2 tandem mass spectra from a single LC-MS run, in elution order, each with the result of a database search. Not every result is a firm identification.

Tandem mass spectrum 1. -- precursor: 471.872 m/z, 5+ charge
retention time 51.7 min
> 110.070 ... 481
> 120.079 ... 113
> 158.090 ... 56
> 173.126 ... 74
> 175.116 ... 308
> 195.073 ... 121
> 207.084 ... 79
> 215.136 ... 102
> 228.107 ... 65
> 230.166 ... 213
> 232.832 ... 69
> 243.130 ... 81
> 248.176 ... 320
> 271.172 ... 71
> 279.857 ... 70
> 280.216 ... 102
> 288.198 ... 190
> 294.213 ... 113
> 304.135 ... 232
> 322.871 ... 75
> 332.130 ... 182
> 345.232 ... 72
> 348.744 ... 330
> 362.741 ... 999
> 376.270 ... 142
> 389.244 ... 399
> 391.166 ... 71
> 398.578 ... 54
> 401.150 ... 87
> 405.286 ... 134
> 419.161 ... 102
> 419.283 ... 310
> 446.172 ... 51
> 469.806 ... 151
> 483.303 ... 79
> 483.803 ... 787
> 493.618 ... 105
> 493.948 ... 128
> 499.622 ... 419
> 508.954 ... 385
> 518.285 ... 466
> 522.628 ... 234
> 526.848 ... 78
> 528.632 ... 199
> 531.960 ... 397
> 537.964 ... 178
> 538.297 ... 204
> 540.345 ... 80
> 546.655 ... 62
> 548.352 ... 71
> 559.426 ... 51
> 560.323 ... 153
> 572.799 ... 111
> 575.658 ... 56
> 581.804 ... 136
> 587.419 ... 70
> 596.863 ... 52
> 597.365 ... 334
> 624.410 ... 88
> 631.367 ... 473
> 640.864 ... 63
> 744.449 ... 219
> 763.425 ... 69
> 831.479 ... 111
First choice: (+229.16)-K(+229.16)HLEINPD(-18.01)HSIIETLR
Estimated probability: 0.80
Runners-up: (+229.16)-K(+229.16)HLEINPDHS(-18.01)IIETLR (confidence 0.10)
These differ only in where the modification sits.
Marked peaks (best match): 110.070 [H immonium], 158.090 [y1-NH3], 175.116 [y1], 195.073 [int PD(-18.01)], 215.136 [int TL], 230.166 [tag ion], 243.130 [int LE], 271.172 [y2-NH3], 279.857 [b3+++], 288.198 [y2], 294.213 [b1++], 322.871 [b4+++], 332.130 [int PD(-18.01)H], 362.741 [b2++], 389.244 [y3], 398.578 [b6+++], 419.161 [int PD(-18.01)HS], 419.283 [b3++], 446.172 [int NPD(-18.01)H], 483.803 [b4++], 508.954 [b9+++], 518.285 [y4], 537.964 [b10+++], 538.297 [b10+++ isotope], 540.345 [b5++], 559.426 [a1], 572.799 [y10-H2O++], 575.658 [b11+++], 581.804 [y10++], 587.419 [b1], 597.365 [b6++], 631.367 [y5], 744.449 [y6], 831.479 [y7]

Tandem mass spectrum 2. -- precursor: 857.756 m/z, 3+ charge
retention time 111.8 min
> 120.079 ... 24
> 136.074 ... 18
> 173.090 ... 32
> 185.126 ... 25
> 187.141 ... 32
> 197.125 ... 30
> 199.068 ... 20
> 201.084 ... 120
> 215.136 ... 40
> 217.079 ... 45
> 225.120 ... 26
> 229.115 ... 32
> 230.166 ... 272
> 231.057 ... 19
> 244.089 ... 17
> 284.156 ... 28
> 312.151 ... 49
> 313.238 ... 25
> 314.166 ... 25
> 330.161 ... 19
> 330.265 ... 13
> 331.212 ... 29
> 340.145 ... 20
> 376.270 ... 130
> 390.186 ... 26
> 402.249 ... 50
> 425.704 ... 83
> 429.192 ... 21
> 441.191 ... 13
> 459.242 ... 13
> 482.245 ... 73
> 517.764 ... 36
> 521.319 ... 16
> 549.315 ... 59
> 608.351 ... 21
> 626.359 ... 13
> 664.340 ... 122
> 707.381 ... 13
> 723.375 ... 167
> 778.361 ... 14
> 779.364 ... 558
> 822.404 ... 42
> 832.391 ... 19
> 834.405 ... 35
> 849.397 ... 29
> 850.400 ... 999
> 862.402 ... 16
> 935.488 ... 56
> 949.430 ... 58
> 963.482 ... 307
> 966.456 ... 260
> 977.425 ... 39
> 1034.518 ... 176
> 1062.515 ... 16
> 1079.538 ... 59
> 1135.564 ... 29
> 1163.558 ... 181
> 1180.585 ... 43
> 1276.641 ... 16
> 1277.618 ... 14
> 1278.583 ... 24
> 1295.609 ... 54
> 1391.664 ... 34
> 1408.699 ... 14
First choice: (+229.16)-TAFDDAIAELDTLNED(-18.01)SYK(+229.16)
Estimated probability: 0.70
Runners-up: (+229.16)-TAFDDAIAELDTLNEDS(-18.01)YK(+229.16) (confidence 0.15)
These differ only in where the modification sits.
Marked peaks (best match): 120.079 [F immonium], 136.074 [Y immonium], 173.090 [int AE-CO], 185.126 [int AI], 187.141 [int TL-CO], 197.125 [int TL-H2O], 199.068 [int DT-H2O], 201.084 [int AE], 215.136 [int TL], 217.079 [int DT], 229.115 [int LD], 230.166 [tag ion], 231.057 [int DD], 244.089 [int NE], 312.151 [int LDT-H2O], 314.166 [int IAE], 330.161 [int LDT], 331.212 [b1], 376.270 [y1], 402.249 [b2], 429.192 [int AELD], 521.319 [a3], 549.315 [b3], 608.351 [y3-H2O], 626.359 [y3], 664.340 [b4], 723.375 [y4], 779.364 [b5], 822.404 [a6], 832.391 [b6-H2O], 834.405 [y5-H2O], 850.400 [b6], 935.488 [a7], 949.430 [y6-NH3], 963.482 [b7], 966.456 [y6], 1034.518 [b8], 1062.515 [y7-NH3], 1079.538 [y7], 1135.564 [a9], 1163.558 [b9], 1180.585 [y8], 1276.641 [b10], 1278.583 [y9-NH3], 1295.609 [y9], 1391.664 [b11], 1408.699 [y10]

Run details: Derived from Mus musculus. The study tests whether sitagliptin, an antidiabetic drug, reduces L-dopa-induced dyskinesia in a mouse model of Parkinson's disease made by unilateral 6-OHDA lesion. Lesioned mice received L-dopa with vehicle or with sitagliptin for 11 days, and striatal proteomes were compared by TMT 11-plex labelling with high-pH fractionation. Conditions of this sample: run type: fraction series; material: striatum; mixed conditions: vehicle + L-dopa and sitagliptin + L-dopa; fraction: fraction 07. Protease for the digest: trypsin. Tandem mass spectra were obtained on Orbitrap Exploris 240 by means of HCD fragmentation.